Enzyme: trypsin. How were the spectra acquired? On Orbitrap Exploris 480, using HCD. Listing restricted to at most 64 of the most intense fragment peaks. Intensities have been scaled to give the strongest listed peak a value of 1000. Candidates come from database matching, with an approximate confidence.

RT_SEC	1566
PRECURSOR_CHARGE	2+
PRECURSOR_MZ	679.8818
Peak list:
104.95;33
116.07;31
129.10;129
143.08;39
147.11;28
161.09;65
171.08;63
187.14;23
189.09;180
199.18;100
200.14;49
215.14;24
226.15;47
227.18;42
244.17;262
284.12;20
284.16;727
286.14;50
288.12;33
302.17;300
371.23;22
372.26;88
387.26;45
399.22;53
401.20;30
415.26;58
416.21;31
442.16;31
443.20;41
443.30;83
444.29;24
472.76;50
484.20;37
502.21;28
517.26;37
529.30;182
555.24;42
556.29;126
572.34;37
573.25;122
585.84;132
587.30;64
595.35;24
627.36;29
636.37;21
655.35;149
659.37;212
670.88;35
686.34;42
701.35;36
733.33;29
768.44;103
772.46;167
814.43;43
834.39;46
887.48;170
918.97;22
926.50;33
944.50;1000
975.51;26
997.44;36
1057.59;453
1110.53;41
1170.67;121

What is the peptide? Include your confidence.
STLLGDISEAKPK
Confidence: 0.99

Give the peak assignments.
- y1, 147.11
- y2, 244.17
- y3, 372.26
- y4, 443.30
- y5, 572.34
- y6, 659.37
- y7, 772.46
- y8, 887.48
- y9, 944.50
- y9(2+), 472.76
- y10, 1057.59
- y10(2+), 529.30
- y11, 1170.67
- y11(2+), 585.84
- y12(2+), 636.37
- b2, 189.09
- b3, 302.17
- b4, 415.26
- b6, 587.30
- y1-H2O, 129.10
- y2-H2O, 226.15
- y9-H2O, 926.50
- y12-H2O(2+), 627.36
- b2-H2O, 171.08
- b3-H2O, 284.16
- a2, 161.09
- a4, 387.26
- precursor-H2O(2+), 670.88
- internal-TL-CO, 187.14
- internal-LL-CO, 199.18
- internal-AK, 200.14
- internal-TL, 215.14
- internal-LL, 227.18
- internal-LGD, 286.14
- internal-SEA, 288.12
- internal-LLGD, 399.22
- internal-ISEA, 401.20
- internal-SEAK, 416.21
Probably co-isolated: RGDNLVIIADGKNKILYTTDGSEPK [z=4] - b4 443.20, y5 517.26, b5 556.29, b6 655.35, y7 733.33, b7 768.44, y8 834.39, y10 1110.53